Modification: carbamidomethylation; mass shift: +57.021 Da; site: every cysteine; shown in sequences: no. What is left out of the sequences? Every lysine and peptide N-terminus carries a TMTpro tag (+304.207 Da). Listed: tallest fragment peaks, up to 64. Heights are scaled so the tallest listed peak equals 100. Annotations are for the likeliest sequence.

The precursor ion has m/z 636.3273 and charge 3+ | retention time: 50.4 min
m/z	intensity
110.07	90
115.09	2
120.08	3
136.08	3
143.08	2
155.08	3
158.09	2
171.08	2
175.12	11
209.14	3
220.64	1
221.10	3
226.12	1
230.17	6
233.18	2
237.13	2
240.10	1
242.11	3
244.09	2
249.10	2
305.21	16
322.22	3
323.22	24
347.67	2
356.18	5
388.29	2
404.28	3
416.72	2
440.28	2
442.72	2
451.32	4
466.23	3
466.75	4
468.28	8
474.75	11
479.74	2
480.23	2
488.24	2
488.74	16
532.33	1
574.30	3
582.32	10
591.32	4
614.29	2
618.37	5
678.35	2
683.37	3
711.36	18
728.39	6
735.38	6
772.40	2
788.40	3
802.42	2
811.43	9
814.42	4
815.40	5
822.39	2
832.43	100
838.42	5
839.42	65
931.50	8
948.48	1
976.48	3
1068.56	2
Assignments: 175.12 y_1 +R | 591.32 y_5 | 678.35 y_6 +S | 735.38 y_7 +G | 832.43 y_8 +P | 416.72 y_8^2 | 931.50 y_9 +V | 1068.56 y_10 +H | 468.28 b_1 +Y | 582.32 b_2 +N | 711.36 b_3 +E | 839.42 b_4 +Q | 976.48 b_5 +H | 488.74 b_5^2 | 158.09 y_1-NH3 | 574.30 y_5-NH3 | 814.42 y_8-H2O | 815.40 y_8-NH3 | 822.39 b_4-NH3 | 479.74 b_5-H2O^2 | 480.23 b_5-NH3^2 | 440.28 a_1 | 683.37 a_3 | 811.43 a_4 | 948.48 a_5 | 155.08 int(PG) | 209.14 int(HV-CO) | 237.13 int(HV) | 242.11 int(PGS) | 244.09 int(NE) | 110.07 imm(H) | 120.08 imm(F) | 136.08 imm(Y) | 305.21 whole tag
Shortlist:
  YNEQHVPGSPFTAR (0.99)
Molecular formula: C79[13C]7H128N22[15N]2O25
Precursor mass error: -3.0 ppm
Matched intensity: 79%
From protein: Filamin-A (FLNA, P21333)
Order not shown by the fragments: P10-A13

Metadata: Species sampled: Homo sapiens. Digestion protease: trypsin. The peptide ions were fragmented by HCD; the mass spectrometer was Orbitrap Exploris 480.